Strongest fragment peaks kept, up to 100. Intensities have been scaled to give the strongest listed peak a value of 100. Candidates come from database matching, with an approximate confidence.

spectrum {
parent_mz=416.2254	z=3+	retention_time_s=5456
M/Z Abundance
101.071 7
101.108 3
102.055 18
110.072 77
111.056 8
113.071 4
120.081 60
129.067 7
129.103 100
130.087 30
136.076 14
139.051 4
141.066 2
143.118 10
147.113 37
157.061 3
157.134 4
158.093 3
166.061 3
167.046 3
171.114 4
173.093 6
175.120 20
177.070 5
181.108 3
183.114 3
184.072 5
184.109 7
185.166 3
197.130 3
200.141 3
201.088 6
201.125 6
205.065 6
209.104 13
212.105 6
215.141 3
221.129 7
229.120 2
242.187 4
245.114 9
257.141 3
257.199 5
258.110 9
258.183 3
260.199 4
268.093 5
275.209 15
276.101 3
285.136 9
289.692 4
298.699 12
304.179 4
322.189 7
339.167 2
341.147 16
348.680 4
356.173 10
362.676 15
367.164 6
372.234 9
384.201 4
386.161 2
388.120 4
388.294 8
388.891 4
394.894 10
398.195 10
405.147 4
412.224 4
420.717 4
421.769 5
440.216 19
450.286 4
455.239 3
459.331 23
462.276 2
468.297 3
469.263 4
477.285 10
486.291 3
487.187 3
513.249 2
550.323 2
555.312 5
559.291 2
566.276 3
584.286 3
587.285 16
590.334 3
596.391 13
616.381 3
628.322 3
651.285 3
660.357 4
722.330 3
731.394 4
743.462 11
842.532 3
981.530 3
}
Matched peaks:
ion	m/z
y1 +K	147.113
y2 +K	275.209
y3 +L	388.294
y4 +A	459.331
y5 +H	596.391
y5^2	298.699
y6 +F	743.462
y6^2	372.234
y7 +V	842.532
y7^2	421.769
y8^2 +E	486.291
y10^2 +GA	550.323
b2 +M[+15.9949]G	205.065
b3 +A	276.101
b4 +E	405.147
b6 +VF	651.285
y1-H2O	129.103
y1-NH3	130.087
y2-H2O	257.199
y2-NH3	258.183
y8-H2O^2	477.285
b2-CH4SO	141.066
b3-CH4SO	212.105
b4-CH4SO	341.147
b5-CH4SO	440.216
b6-CH4SO	587.285
a2	177.070
prec-CH4SO^3	394.894
internal GAE	258.110
internal HAL	322.189
internal FHA	356.173
internal HALK	450.286
internal VFHA	455.239
internal EVFH	513.249
immonium K	101.108
immonium E	102.055
immonium H	110.072
immonium F	120.081
Ranking: {"M[+15.9949]GAEVFHALKK": "99%"}
Monoisotopic mass: 1245.6540 Da | Precursor mass error: +0.3 ppm | Explained intensity: 65% | Backbone bonds with an ion: 10 of 10 | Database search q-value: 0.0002 | Observed mass: 1245.654 Da | Residues whose order the peaks leave open: none

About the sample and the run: Conditions of this sample: organism: human gut metagenome; material: feces; clinical group: healthy. For digestion, trypsin was used. Spectra were recorded on orbitrap using HCD fragmentation.